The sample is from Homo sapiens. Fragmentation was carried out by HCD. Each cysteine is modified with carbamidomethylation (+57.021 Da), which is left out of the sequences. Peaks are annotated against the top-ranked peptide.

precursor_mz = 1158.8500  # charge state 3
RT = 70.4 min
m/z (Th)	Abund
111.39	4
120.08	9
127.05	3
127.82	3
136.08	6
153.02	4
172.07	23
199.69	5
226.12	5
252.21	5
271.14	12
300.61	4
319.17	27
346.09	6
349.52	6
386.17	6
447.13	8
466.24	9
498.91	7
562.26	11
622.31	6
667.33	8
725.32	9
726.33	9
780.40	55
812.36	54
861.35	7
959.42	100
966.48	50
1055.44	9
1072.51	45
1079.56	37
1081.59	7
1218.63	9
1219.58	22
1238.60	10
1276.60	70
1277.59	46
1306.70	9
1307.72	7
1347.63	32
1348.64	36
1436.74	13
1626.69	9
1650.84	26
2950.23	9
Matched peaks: y3 = 319.17 | y5 = 562.26 | y6 = 725.32 | y7 = 812.36 | y8 = 959.42 | y9 = 1072.51 | y10 = 1219.58 | y11 = 1276.60 | y12 = 1347.63 | b2 = 172.07 | b3 = 271.14 | b4 = 386.17 | b19-NH3++ = 1055.44 | internal DDD = 346.09 | imm F = 120.08 | imm Y = 136.08 | y12 isotope = 1348.64
Shortlist:
1. NGVDFEGTFHVNTVTDDDYAGFLFSYQDSGR at M+1 - probable
Modified residues: none
Elemental formula: C154H213N39O54
Monoisotopic mass: 3472.5120 Da
Source protein: Thrombospondin-3 (THBS3, P49746)
Position in protein: 773-803
Organism: Homo sapiens
Neutral mass: 3473.528 Da (M+1 peak)
Order not shown by the fragments: N1-G2, F5-Y19, Q27-D28, S29-R31